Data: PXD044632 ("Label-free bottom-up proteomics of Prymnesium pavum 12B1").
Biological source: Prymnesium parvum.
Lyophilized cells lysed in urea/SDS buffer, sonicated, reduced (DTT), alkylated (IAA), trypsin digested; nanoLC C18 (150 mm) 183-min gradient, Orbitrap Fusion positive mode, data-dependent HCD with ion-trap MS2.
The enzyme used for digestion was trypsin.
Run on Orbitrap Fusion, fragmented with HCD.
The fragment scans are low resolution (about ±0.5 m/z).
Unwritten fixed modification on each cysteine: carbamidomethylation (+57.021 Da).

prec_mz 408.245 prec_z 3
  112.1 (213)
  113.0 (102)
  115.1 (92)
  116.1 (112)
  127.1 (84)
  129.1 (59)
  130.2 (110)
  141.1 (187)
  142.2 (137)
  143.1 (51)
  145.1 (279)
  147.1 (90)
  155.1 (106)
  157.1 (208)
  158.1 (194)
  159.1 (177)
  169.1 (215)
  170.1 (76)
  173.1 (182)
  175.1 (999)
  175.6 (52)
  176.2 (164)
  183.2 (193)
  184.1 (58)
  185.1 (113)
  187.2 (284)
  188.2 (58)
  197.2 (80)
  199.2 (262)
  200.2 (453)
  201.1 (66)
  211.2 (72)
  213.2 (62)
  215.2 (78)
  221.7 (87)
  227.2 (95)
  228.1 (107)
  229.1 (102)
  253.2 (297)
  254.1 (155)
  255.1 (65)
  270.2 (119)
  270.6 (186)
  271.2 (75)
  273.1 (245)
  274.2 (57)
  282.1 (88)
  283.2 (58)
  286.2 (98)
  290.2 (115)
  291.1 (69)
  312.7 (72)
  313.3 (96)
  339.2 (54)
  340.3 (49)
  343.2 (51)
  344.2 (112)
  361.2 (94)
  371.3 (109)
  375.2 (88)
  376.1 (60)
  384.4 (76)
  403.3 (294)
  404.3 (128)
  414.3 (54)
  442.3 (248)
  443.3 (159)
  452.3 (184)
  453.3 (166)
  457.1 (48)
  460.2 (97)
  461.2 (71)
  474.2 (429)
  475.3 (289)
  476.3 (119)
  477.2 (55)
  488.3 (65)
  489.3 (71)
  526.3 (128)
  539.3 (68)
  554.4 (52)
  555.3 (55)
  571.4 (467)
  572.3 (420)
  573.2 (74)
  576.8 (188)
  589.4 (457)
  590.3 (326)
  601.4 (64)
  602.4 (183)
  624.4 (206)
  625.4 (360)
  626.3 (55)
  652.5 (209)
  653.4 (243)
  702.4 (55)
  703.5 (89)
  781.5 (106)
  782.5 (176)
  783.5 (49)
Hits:
1. ATLRPLPALDR, 0.99
Modified residues: none; Theoretical neutral mass: 1221.7194 Da; Share of listed intensity explained: 27%; Protein match: Glycine cleavage system P protein (AB1Y20_017002, A0AB34I7M3); Termini: one end was not made by the enzyme
Ion assignments: 175.1 (y1) | 571.4 (y5) | 474.2 (y4) | 403.3 (y3) | 442.3 (b4) | 273.1 (y2-NH3) | 652.5 (b6) | 157.1 (y1-H2O) | 173.1 (b2) | 270.2 (b5²⁺) | 290.2 (y2) | 781.5 (y7) | 155.1 (b2-H2O) | 286.2 (b3 or y5²⁺) | 375.2 (b7²⁺) | 221.7 (b4²⁺) | 539.3 (b5)